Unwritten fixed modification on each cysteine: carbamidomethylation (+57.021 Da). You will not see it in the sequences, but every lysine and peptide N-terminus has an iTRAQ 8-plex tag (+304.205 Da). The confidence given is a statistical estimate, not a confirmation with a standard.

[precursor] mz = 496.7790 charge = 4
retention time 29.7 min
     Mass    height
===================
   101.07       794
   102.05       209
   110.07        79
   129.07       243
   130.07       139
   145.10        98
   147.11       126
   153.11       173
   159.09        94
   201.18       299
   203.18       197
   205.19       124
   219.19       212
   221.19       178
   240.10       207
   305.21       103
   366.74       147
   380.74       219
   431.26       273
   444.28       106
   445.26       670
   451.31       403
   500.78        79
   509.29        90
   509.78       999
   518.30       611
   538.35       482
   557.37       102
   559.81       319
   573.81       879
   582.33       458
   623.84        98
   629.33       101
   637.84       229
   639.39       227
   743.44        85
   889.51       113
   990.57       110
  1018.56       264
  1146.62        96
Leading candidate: RLWEEQQATSK (0.99)
Explained intensity: 59% | Bond coverage: 8 of 10 | Observed mass: 1983.087 Da | Order not fixed by the main ion series: R1-W3
Fragment annotation: 101.07 is immonium Q, 102.05 is immonium E, 159.09 is immonium W, 380.74 is b(3)++, 445.26 is b(4)++, 451.31 is y(1), 500.78 is b(5)-H2O++, 509.78 is b(5)++, 538.35 is y(2), 557.37 is b(2)-NH3, 573.81 is b(6)++, 629.33 is b(7)-NH3++, 637.84 is b(7)++, 639.39 is y(3), 743.44 is b(3)-NH3, 889.51 is b(4), 990.57 is a(5), 1018.56 is b(5), 1146.62 is b(6)

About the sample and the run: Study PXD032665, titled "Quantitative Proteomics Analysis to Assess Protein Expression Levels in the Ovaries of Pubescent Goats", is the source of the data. Sampled organism(s): Capra hircus. Conditions of this sample: strain: Anhui white goat; material: ovary; itraq mix: prepubertal and pubertal ovaries. Proteins were cut into peptides with trypsin. MS/MS acquired on Q Exactive HF.